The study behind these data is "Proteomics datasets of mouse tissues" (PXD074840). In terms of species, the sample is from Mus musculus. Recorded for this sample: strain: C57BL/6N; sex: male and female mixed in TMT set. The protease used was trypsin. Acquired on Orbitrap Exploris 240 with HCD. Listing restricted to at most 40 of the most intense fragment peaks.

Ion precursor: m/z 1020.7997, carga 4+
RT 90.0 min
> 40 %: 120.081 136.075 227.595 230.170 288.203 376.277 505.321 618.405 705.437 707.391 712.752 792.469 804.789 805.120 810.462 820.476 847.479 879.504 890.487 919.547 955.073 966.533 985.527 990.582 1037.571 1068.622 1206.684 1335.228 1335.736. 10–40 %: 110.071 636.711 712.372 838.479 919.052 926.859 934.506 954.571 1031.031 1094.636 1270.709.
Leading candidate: [+229.1629]-DIK[+229.1629]EK[+229.1629]LC[+57.0215]YVALDFEQEMATAASSSSLEK[+229.1629], very strong
Precursor mass error: +1.9 ppm | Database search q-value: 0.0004 | Measured neutral mass: 4079.170 Da | Stretches of unproven order: D1-V9, L11-D12, F13-E14, M17-A20
Ions assigned:
120.081 imm(F)
136.075 imm(Y)
230.170 whole tag
376.277 y1
505.321 y2
618.405 y3
636.711 b10^3
705.437 y4
712.752 b12^3
792.469 y5
804.789 b14^3
805.120 b14^3 iso1
847.479 b15^3
879.504 y6
890.487 b16^3
919.052 b9^2
919.547 b9^2 iso1
954.571 b10^2
955.073 b10^2 iso1
966.533 y7
1037.571 y8
1068.622 b12^2
1206.684 b14^2
1270.709 b15^2
1335.228 b16^2
1335.736 b16^2 iso1